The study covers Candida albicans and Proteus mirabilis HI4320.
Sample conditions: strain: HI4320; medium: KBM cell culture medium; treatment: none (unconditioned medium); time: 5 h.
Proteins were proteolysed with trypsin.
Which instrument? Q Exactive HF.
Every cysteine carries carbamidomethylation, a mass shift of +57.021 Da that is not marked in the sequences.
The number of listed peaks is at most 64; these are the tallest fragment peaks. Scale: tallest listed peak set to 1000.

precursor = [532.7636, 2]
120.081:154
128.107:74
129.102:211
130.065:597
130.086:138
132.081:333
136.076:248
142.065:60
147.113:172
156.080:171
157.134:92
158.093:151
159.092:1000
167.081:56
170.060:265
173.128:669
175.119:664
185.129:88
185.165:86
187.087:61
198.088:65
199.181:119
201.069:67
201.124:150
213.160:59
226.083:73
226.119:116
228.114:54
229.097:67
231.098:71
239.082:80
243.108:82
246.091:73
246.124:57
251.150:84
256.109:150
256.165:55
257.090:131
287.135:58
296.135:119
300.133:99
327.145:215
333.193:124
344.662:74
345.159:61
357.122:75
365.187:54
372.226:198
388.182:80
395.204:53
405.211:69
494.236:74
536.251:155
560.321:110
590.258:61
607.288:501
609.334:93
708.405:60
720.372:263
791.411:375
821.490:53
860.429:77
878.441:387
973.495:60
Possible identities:
1) WSAIAMTER	confident
Mods: none; Chemical formula: C46H73N13O14S; Monoisotopic mass: 1063.5121 Da; Precursor mass error: +0.5 ppm; Matched intensity: 45%; Protein: ECA polysaccharide chain length modulation protein (wzzE, B4F1V8); Location: 57-65; Organism: Proteus mirabilis
Explained peaks: internal AI-CO at 157.134 | y1-NH3 at 158.093 | Imm-W at 159.092 | y1 at 175.119 | internal AI at 185.129 | internal TE at 231.098 | a2 at 246.124 | b2-H2O at 256.109 | internal AIA at 256.165 | y2-NH3 at 287.135 | b3-H2O at 327.145 | b3 at 345.159 | y3-NH3 at 388.182 | y3 at 405.211 | y4 at 536.251 | y5-NH3 at 590.258 | y5 at 607.288 | y6 at 720.372 | y7 at 791.411 | y8-H2O at 860.429 | y8 at 878.441